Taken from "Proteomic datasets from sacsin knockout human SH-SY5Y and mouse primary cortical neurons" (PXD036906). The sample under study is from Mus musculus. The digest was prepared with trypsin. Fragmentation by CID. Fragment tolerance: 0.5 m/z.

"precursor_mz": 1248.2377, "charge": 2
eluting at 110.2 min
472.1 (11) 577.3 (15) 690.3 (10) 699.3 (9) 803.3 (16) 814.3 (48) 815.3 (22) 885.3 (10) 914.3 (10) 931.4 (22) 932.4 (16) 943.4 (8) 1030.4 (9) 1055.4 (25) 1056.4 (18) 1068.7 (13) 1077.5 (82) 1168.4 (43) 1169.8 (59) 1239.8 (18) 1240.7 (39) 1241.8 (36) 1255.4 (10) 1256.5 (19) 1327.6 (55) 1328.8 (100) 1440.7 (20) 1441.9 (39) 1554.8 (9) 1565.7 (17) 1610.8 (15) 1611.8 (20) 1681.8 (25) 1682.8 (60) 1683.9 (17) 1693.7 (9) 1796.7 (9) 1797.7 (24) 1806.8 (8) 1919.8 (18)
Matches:
1) (tmt)-IPC(cam)VDAGLISPLVQLLNSK(tmt) | 99%
Error: +0.4 ppm | Explained intensity: 56% | Backbone bonds with an ion: 12 of 18 | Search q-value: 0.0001 | Observed mass: 2494.461 Da | Residues whose order the peaks leave open: P2-V4, G7-L8, P11-L12, N17-K19
Assignments: y_3 at 577.3, y_4 at 690.3, b_4 at 699.3, y_5 at 803.3, b_5 at 814.3, b_5 M+1 at 815.3, b_6 at 885.3, a_7 or y_6-NH3 at 914.3, y_6 at 931.4, y_6 M+1 at 932.4, y_7 at 1030.4, b_8 at 1055.4, b_8 M+1 at 1056.4, y_18 2+ at 1077.5, b_9 at 1168.4, y_9 at 1240.7, y_9 M+1 at 1241.8, b_10 at 1255.4, y_10 at 1327.6, y_11 at 1440.7, y_13 at 1610.8, y_14 at 1681.8, y_15 at 1796.7